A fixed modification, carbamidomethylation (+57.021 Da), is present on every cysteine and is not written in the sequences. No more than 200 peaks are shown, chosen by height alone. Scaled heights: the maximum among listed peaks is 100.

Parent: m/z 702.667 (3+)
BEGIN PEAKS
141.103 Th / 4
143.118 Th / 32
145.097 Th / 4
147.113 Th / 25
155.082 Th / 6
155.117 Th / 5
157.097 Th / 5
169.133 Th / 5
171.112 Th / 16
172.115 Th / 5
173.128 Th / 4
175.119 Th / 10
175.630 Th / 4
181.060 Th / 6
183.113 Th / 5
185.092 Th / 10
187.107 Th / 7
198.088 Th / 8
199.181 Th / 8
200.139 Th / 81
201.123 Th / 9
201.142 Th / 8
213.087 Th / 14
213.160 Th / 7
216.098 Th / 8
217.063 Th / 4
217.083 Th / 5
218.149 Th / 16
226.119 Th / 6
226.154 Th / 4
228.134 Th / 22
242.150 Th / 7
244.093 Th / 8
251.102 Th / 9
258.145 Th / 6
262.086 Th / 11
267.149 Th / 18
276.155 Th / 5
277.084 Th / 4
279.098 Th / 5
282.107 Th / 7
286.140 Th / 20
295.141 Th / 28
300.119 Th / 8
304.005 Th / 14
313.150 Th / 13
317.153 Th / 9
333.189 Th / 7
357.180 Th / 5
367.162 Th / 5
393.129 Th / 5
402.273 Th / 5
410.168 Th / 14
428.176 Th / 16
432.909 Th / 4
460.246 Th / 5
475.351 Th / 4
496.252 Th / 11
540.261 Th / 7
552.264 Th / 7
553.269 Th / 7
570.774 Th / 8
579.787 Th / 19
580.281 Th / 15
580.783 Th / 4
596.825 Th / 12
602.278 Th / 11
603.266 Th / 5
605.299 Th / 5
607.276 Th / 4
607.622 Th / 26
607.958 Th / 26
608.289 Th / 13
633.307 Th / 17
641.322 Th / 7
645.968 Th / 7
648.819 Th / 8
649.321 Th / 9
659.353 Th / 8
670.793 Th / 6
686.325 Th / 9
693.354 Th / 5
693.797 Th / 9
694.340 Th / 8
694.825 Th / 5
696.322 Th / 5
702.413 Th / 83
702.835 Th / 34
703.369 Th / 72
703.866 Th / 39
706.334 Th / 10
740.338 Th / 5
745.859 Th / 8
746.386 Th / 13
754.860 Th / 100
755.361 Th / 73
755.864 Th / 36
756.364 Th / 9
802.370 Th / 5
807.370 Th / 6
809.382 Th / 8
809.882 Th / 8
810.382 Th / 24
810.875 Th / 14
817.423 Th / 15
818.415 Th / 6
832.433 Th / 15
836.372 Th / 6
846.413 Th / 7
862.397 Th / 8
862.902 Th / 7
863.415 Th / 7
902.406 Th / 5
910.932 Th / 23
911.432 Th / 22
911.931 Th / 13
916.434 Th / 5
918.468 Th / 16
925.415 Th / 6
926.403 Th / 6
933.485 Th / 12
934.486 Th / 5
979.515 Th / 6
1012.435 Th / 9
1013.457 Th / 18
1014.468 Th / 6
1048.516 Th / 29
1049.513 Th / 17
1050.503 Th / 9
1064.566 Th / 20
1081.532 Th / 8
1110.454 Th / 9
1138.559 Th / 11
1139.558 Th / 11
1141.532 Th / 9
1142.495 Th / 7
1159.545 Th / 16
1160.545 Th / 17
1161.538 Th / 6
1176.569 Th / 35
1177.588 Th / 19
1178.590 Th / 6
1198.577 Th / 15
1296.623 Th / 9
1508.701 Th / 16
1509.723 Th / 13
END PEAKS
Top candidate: AVDPSQPDSAGYTALHYASR
Chance of being right: 0.99
Molecular formula: C91H136N26O32
Calculated mass: 2104.9814 Da
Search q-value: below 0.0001
Species: Bos taurus
Marked peaks: 143.12: a_2 | 171.11: b_2 | 172.12: b_2 13C | 175.12: y_1 | 198.09: internal SAG-H2O | 216.10: internal SAG | 258.15: a_3 | 282.11: internal DPS-H2O | 286.14: b_3 | 295.14: internal PSQ-H2O | 300.12: internal DPS | 313.15: internal PSQ | 317.15: y_5^2 | 333.19: y_3 | 428.18: internal DPSQ | 496.25: y_4 | 580.28: b_6-H2O | 605.30: y_11^2 | 607.62: y_17^3 | 607.96: y_17^3 13C | 608.29: y_17^3 13C2 | 633.31: y_5 | 648.82: y_12^2 | 649.32: y_12^2 13C | 706.33: y_13^2 | 745.86: y_14-H2O^2 | 746.39: y_6 | 754.86: y_14^2 | 755.36: y_14^2 13C | 755.86: y_14^2 13C2 | 756.36: y_14^2 13C3 | 810.38: y_15-NH3^2 | 817.42: y_7 | 862.40: y_16^2 | 862.90: y_16^2 13C | 902.41: y_17-NH3^2 | 910.93: y_17^2 | 911.43: y_17^2 13C | 911.93: y_17^2 13C2 | 918.47: y_8 | 1081.53: y_9 | 1138.56: y_10 | 1139.56: y_10 13C | 1296.62: y_12 | 1508.70: y_14
Probable second peptide in the scan: NIQDTSDLDAIAK (2+), giving 147.11: y_1 | 218.15: y_2 | 228.13: b_2 | 402.27: y_4 | 832.43: y_8 | 933.49: y_9 | 1048.52: y_10 | 1176.57: y_11

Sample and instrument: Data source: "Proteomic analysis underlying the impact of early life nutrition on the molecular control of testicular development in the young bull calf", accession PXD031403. The sample is from Bos taurus. Experimental condition: material: testes parenchyma. Protein digestion was performed with trypsin. How were the spectra acquired? On Q Exactive, using HCD.